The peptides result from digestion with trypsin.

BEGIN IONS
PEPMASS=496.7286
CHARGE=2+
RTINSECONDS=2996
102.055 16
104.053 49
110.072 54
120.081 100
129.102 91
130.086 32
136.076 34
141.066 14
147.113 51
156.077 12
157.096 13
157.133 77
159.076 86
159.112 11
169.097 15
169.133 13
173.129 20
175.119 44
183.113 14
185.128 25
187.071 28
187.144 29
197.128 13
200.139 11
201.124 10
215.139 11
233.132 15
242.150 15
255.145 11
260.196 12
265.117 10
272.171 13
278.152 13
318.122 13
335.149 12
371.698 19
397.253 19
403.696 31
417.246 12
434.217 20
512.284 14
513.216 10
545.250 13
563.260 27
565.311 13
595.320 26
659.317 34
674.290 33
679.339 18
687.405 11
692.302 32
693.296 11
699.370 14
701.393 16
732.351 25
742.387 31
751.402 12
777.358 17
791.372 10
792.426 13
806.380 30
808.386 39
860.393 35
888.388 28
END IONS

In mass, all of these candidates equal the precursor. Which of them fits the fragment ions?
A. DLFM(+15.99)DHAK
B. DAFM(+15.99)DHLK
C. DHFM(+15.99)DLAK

Candidate B. Count of matched b and y ions: 1 for A, 8 for B and 1 for C.

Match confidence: 99%
Peaks accounted for: imm(M) 104.053, imm(H) 110.072, imm(F) 120.081, y1-H2O 129.102, y1-NH3 130.086, y1 147.113, a2 159.076, b2 187.071, y2 260.196, y6-CH4SO++ 371.698, y3 397.253, y6++ 403.696, y4 512.284, y5-CH4SO 595.320, y5 659.317, y6-CH4SO 742.387, y6 806.380, y7-NH3 860.393